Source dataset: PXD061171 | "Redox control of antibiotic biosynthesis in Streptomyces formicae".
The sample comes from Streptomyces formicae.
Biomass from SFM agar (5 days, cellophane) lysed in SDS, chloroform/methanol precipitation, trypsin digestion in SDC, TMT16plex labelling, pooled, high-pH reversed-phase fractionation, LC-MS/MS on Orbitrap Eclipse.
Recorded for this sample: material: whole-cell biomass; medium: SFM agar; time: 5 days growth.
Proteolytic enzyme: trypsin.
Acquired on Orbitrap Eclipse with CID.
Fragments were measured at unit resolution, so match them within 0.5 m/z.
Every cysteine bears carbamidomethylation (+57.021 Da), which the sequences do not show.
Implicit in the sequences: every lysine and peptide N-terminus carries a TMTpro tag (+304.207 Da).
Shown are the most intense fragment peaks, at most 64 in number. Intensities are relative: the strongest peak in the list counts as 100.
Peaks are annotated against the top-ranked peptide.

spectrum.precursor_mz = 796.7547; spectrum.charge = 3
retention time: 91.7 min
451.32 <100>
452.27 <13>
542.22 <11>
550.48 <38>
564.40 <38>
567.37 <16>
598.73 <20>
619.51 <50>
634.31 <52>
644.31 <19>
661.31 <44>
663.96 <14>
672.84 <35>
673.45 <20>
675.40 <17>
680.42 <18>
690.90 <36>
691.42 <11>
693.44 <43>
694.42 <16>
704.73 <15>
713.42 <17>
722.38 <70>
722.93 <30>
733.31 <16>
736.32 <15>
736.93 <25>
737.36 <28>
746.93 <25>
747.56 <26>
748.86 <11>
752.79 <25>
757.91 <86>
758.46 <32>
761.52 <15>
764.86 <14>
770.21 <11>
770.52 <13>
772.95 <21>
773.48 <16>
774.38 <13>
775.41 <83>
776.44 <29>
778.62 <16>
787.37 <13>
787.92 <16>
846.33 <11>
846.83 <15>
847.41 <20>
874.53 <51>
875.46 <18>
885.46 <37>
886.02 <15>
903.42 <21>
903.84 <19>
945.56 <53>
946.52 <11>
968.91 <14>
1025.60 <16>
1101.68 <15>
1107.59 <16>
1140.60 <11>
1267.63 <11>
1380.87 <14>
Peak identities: y4+ 564.40, b2+ 567.37, b10++ or y5-NH3+ 644.31, y5+ 661.31, b11-H2O++ 663.96, b11++ 672.84, b12-H2O++ 713.42, b12++ 722.38, b13++ 757.91, y6+ 775.41, y6+ 13C 776.44, y7+ 874.53, y7+ 13C 875.46, y8+ 945.56, y8+ 13C 946.52, b8+ 1025.60, y10+ 1101.68, b19++ 1107.59, b9+ 1140.60
Matches:
* YVGGTSGVDFGVAVNPEFLR (90%)
Molecular formula: C103[13C]7H167N25[15N]2O32
Cleavages seen: 11 of 19
Protein: GDP-mannose 6-dehydrogenase (KY5_0166c, A0A291Q116)
Location: 144-163
Protein's organism: Streptomyces formicae
Observed mass: 2387.242 Da